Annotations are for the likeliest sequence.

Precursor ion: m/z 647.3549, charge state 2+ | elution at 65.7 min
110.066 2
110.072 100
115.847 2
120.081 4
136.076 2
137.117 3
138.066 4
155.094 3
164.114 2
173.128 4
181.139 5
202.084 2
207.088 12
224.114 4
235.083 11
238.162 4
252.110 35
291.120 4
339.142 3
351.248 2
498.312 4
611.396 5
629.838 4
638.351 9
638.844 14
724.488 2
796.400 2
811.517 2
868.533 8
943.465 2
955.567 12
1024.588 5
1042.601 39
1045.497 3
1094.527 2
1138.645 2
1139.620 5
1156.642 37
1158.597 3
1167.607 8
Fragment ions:
| m/z | ion |
|---|---|
| 181.139 | y1 |
| 238.162 | y2 |
| 351.248 | y3 |
| 498.312 | y4 |
| 611.396 | y5 |
| 724.488 | y6 |
| 811.517 | y7 |
| 868.533 | y8 |
| 955.567 | y9 |
| 1042.601 | y10 |
| 1156.642 | y11 |
| 252.110 | b2 |
| 339.142 | b3 |
| 796.400 | b8 |
| 943.465 | b9 |
| 164.114 | y1-17 |
| 1024.588 | y10-18 |
| 1138.645 | y11-18 |
| 1139.620 | y11-17 |
| 235.083 | b2-17 |
| 224.114 | a2 |
| 638.351 | precursor-18^2 |
| 638.844 | precursor-17^2 |
| 202.084 | int(NS) |
| 110.072 | imm(H) |
| 120.081 | imm(F) |
What it could be: {"HNSSGSILFLGR[+6.0201]": 0.99}
Mods: a heavy SILAC label on R12
Formula: C50[13C]6H90N18O17
Error: +1.5 ppm
Explained intensity: 85%
Bond coverage: 11 of 11
Protein match: Leukocyte elastase inhibitor (SERPINB1, P30740)
Protein positions: 364-375
Taxon: Homo sapiens
Precursor neutral mass: 1292.695 Da
Order not shown by the fragments: none

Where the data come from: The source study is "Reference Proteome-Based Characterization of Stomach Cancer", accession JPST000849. Species of origin: Homo sapiens. Sample conditions: strain: SNU-1; material: cells; health: stomach cancer; fraction: fraction 7. enzyme=trypsin. Fragmentation by HCD; spectra measured on Q Exactive.